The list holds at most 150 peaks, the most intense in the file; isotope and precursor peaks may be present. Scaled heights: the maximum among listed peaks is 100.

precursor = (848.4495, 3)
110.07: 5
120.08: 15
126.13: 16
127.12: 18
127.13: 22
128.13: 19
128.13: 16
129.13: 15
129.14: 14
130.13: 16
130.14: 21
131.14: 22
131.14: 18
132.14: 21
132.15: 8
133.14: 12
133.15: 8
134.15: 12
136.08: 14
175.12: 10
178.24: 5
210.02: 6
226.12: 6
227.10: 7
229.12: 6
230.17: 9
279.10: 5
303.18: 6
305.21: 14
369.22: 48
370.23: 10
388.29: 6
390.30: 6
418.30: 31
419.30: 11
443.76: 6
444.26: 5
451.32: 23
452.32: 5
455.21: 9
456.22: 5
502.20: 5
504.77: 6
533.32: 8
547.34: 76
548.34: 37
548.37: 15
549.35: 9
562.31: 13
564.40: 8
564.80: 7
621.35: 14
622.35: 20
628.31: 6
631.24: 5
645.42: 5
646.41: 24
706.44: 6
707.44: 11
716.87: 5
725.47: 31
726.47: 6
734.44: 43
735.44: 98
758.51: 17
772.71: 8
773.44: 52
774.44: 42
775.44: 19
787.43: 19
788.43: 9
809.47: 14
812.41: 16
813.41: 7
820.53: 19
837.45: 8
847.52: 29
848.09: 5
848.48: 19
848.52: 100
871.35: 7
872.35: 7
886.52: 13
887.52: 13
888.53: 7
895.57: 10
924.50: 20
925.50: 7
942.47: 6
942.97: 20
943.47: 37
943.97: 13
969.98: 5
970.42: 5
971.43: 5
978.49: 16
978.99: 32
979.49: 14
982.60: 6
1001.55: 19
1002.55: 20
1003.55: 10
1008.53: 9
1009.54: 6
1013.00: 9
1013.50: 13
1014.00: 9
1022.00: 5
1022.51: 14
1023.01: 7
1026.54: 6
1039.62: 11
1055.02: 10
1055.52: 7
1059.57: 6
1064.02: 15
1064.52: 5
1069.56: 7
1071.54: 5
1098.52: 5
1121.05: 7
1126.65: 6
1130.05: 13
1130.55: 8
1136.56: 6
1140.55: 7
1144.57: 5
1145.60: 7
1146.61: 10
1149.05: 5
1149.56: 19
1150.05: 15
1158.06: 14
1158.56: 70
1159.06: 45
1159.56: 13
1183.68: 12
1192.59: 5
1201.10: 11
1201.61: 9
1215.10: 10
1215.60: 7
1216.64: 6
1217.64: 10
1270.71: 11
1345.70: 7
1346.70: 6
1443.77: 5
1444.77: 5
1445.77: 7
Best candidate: [TMTpro]-DLIYDM[Oxidation]TTSGSGSGLPLLVQR
Confidence in the match: 0.90
Molecular formula: C104[13C]7H184N26[15N]2O37S; Error: -0.3 ppm; Bond coverage: 14 of 20; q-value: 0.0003; Source protein: TGF-beta receptor type-1 (TGFBR1, P36897); Residues: 179-199; Precursor neutral mass: 2542.327 Da
Identified fragments: tag reporter = 126.13, tag reporter = 127.12, tag reporter = 127.13, tag reporter = 128.13, tag reporter = 128.13, tag reporter = 129.13, tag reporter = 129.14, tag reporter = 130.13, tag reporter = 130.14, tag reporter = 131.14, tag reporter = 131.14, tag reporter = 132.14, tag reporter = 132.15, tag reporter = 133.14, tag reporter = 133.15, tag reporter = 134.15, imm. Y = 136.08, y1 = 175.12, y2 = 303.18, cleaved tag = 305.21, b2 = 533.32, b3 = 646.41, y6 = 725.47, y6 13C = 726.47, b4 = 809.47, y8 = 895.57, b5 = 924.50, b5 13C = 925.50, y9 = 982.60, y10 = 1039.62, b6 = 1071.54, y11 = 1126.65, y12 = 1183.68, y13 = 1270.71

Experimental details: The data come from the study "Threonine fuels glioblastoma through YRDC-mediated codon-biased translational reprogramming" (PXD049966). This sample is of Homo sapiens origin. Sample conditions: strain: GSC456; material: glioblastoma stem cells; health: glioblastoma; fraction: 04. Digested with trypsin. The instrument in this experiment was Orbitrap Fusion Lumos; ions were fragmented by HCD.